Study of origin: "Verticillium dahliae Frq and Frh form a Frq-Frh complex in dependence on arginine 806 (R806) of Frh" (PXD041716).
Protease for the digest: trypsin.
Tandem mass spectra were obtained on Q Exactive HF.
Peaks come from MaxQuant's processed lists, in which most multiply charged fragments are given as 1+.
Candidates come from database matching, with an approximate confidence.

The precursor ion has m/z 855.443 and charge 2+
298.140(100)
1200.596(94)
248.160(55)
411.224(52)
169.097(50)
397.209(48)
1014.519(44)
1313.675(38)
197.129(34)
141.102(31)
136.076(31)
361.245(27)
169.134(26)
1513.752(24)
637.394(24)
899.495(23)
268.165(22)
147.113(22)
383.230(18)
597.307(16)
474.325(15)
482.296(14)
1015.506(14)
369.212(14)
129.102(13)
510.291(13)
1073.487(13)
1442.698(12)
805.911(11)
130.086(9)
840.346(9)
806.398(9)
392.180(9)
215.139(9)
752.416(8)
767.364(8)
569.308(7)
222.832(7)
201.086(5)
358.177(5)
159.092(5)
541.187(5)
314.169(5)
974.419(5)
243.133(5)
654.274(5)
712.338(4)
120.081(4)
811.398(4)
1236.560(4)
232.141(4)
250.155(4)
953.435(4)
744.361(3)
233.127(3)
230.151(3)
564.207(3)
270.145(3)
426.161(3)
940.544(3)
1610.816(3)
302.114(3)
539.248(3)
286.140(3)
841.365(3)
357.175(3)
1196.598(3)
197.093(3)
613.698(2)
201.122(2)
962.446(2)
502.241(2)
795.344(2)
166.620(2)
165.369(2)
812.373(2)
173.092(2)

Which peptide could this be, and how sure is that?
VPAELWDFDYLLTK (prob. 0.99)

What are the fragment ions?
y1 +K = 147.113 | y2 +T = 248.160 | y3 +L = 361.245 | y4 +L = 474.325 | y5 +Y = 637.394 | y6 +D = 752.416 | y7 +F = 899.495 | y8 +D = 1014.519 | y9 +W = 1200.596 | y10 +L = 1313.675 | y12 +AE = 1513.752 | y13 +P = 1610.816 | y13++ = 805.911 | b2 +VP = 197.129 | b3 +A = 268.165 | b4 +E = 397.209 | b5 +L = 510.291 | b7 +WD = 811.398 | b9 +FD = 1073.487 | b10 +Y = 1236.560 | y1-H2O = 129.102 | y1-NH3 = 130.086 | y2-H2O = 230.151 | b3-H2O = 250.155 | a2 = 169.134 | a4 = 369.212 | a5 = 482.296 | int. PA-CO = 141.102 | int. PA = 169.097 | int. AE-CO = 173.092 | int. AE = 201.086 | int. LT = 215.139 | int. EL = 243.133 | int. PAE = 298.140 | int. WD = 302.114 | int. AEL = 314.169 | int. DYL = 392.180 | int. PAEL = 411.224 | int. FDYL = 539.248 | int. WDFD = 564.207 | int. PAELW = 597.307 | immonium F = 120.081 | immonium Y = 136.076 | immonium W = 159.092

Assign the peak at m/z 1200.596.
The identity of the m/z 1200.596 peak is y9: the last 9 residues (WDFDYLLTK), charge 1+.